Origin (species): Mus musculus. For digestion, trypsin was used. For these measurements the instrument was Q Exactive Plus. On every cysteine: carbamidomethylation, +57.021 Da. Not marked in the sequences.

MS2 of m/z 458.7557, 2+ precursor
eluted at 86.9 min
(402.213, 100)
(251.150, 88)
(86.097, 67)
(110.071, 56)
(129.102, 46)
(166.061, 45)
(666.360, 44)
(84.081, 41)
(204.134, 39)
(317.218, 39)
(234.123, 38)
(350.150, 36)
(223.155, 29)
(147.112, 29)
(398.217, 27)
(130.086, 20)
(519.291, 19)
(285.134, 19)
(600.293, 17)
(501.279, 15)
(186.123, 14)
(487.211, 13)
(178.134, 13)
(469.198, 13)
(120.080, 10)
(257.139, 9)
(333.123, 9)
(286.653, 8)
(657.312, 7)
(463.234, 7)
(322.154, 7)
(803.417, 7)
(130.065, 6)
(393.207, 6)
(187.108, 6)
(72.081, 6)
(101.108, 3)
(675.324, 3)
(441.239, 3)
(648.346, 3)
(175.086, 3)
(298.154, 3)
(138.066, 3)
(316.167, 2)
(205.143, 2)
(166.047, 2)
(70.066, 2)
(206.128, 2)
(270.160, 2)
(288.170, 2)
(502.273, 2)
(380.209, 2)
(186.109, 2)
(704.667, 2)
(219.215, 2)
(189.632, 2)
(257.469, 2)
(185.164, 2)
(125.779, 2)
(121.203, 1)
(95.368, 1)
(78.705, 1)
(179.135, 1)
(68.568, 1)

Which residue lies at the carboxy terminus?
Lysine, K.

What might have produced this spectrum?
LHFW(+15.99)LGK (good)

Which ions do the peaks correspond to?
147.112 = y1, 204.134 = y2, 317.218 = y3, 519.291 = y4, 666.360 = y5, 803.417 = y6, 402.213 = y6(2+), 251.150 = b2, 398.217 = b3, 600.293 = b4, 129.102 = y1-18, 130.086 = y1-17, 186.123 = y2-18, 187.108 = y2-17, 501.279 = y4-18, 380.209 = b3-18, 223.155 = a2, 257.139 = internal-HF-28, 285.134 = internal-HF, 288.170 = internal-W(+15.99)L-28, 316.167 = internal-W(+15.99)L, 322.154 = internal-FW(+15.99)-28, 350.150 = internal-FW(+15.99), 463.234 = internal-FW(+15.99)L, 487.211 = internal-HFW(+15.99), 84.081 = immonium K-17, 86.097 = immonium L/I, 101.108 = immonium K, 110.071 = immonium H, 120.080 = immonium F

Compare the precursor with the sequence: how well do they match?
The calculated m/z comes out at 458.7556, for an error of +0.2 ppm.

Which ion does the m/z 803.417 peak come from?
At m/z 803.417 the ion is y6, which denotes the last 6 residues (HFWLGK), charge 1+.